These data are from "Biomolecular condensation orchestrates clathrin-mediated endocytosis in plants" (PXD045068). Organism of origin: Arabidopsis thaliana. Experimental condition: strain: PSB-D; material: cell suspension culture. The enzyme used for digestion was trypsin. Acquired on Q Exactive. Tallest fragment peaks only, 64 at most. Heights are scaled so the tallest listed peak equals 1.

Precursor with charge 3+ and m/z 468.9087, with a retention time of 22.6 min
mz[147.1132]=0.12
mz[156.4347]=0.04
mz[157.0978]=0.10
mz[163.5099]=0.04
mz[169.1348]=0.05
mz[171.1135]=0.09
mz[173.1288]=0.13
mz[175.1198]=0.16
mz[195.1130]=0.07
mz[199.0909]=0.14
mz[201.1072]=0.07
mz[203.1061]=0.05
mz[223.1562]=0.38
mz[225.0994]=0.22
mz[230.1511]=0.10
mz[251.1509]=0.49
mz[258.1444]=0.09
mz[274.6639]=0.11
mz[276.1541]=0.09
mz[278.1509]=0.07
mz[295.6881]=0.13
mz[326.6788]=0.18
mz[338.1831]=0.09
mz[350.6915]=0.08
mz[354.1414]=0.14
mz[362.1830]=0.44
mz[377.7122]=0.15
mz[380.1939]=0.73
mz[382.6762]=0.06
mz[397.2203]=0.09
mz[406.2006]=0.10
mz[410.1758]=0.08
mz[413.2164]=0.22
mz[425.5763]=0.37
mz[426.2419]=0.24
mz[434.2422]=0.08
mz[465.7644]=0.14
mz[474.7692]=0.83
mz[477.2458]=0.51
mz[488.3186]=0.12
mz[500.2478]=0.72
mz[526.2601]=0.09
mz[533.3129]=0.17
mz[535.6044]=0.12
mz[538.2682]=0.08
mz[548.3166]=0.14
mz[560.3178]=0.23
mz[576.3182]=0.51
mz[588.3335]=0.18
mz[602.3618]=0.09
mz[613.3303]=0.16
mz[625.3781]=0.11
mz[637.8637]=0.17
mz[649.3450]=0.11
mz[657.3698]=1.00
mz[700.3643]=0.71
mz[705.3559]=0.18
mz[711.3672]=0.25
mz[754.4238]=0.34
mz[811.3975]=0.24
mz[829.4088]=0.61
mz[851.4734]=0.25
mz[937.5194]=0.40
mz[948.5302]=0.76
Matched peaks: y1 +K (147.1132), y2 +E (276.1541), y3 +H (413.2164), y4 +S (500.2478), y5 +I (613.3303), y6 +S (700.3643), y6(2+) (350.6915), y7 +E (829.4088), b2 +HI (251.1509), b3 +E (380.1939), b4 +P (477.2458), b5 +V (576.3182), b6 +E (705.3559), y2-H2O (258.1444), y7-H2O (811.3975), y7-H2O(2+) (406.2006), b3-H2O (362.1830), a2 (223.1562), a5 (548.3166), internal SH (225.0994), internal ISH (338.1831), internal SHE (354.1414)
Peptide: HIEPVESISHEK (0.99)
Molecular formula: C61H97N17O21
Explained intensity: 46%
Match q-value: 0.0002
Probable second peptide in the scan: MPTKPPPPSQAVR [z=3] - y1 (175.1198), y5 (560.3178), y6 (657.3698), y7 (754.4238), y8 (851.4734), y9 (948.5302)